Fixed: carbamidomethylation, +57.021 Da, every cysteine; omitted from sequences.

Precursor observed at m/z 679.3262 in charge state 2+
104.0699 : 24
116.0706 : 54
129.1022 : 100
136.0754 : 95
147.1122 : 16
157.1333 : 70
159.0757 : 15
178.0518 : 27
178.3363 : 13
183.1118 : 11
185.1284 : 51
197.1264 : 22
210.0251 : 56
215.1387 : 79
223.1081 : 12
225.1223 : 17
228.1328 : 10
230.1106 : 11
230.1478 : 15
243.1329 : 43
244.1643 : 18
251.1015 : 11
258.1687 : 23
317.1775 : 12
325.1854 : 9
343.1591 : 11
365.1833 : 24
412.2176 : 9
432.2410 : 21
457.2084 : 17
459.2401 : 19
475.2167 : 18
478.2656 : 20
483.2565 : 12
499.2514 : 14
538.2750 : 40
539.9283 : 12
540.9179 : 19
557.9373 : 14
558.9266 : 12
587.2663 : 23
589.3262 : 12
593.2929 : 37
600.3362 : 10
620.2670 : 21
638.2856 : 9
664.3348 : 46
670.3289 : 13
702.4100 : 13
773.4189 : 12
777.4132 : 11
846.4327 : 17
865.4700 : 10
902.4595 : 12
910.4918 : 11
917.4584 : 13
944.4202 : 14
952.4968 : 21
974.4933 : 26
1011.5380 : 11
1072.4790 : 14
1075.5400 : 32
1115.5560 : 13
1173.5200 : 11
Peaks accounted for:
129.1022	y1-H2O
147.1122	y1
157.1333	a2
185.1284	b2
325.1854	b4-H2O
365.1833	y3
459.2401	y9-H3PO4^2
478.2656	y4
483.2565	b6-H3PO4
538.2750	y11-H3PO4^2
587.2663	y11^2
593.2929	y5
600.3362	y6-CH4SO
664.3348	y6
670.3289	p-H2O^2
777.4132	y7
846.4327	y8-H3PO4
917.4584	y9-H3PO4
944.4202	y8
974.4933	y10-H3PO4
1072.4790	y10
1075.5400	y11-H3PO4
1173.5200	y11
Rank 1: AITGAS[+79.9663]LADIM[+15.9949]AK, 0.99
Modifications: phosphorylation on S6 and oxidation on M11
Molecular formula: C54H97N14O22PS
Monoisotopic mass: 1356.6360 Da
Share of listed intensity explained: 42%
From protein: Large ribosomal subunit protein eL24 (RPL24, P83731)
Residues: 81-93
Species: Homo sapiens
Precursor neutral mass: 1356.638 Da

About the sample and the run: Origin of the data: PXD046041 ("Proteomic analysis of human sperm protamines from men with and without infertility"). The analysed material came from Homo sapiens. Sample conditions: material: sperm; extract: acid-extracted protamines, gel bands of protamine 1 and 2. The proteins had been digested by trypsin. What were the spectra measured on? Orbitrap Fusion Lumos.